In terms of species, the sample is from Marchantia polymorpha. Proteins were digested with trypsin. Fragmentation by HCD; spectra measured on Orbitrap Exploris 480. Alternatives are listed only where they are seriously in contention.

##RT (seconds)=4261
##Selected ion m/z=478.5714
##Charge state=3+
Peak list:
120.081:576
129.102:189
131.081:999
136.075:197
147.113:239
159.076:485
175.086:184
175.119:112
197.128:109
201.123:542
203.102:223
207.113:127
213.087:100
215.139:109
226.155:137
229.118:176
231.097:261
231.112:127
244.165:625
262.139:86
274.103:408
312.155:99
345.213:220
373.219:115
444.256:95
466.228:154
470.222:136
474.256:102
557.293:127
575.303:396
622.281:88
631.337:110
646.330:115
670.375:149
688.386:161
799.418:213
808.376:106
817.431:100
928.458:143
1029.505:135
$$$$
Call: SADLTEELTETPK
Estimated probability: 99%
Next best: none
Share of listed intensity explained: 68%
Bond coverage: 9 of 12
Order taken from the database: S1-A2, L4-E6
Peak assignments:
| m/z | ion |
|---|---|
| 129.102 | y1-H2O |
| 131.081 | a2 |
| 147.113 | y1 |
| 159.076 | b2 |
| 197.128 | internal LT-H2O |
| 203.102 | internal TE-CO |
| 213.087 | internal TE-H2O |
| 215.139 | internal LT |
| 226.155 | y2-H2O |
| 229.118 | y4-NH3^2 |
| 231.097 | internal TE |
| 244.165 | y2 |
| 274.103 | b3 |
| 345.213 | y3 |
| 470.222 | b5-H2O |
| 474.256 | y4 |
| 557.293 | y5-H2O |
| 575.303 | y5 |
| 670.375 | y6-H2O |
| 688.386 | y6 |
| 799.418 | y7-H2O |
| 817.431 | y7 |
| 928.458 | y8-H2O |
| 1029.505 | y9-H2O |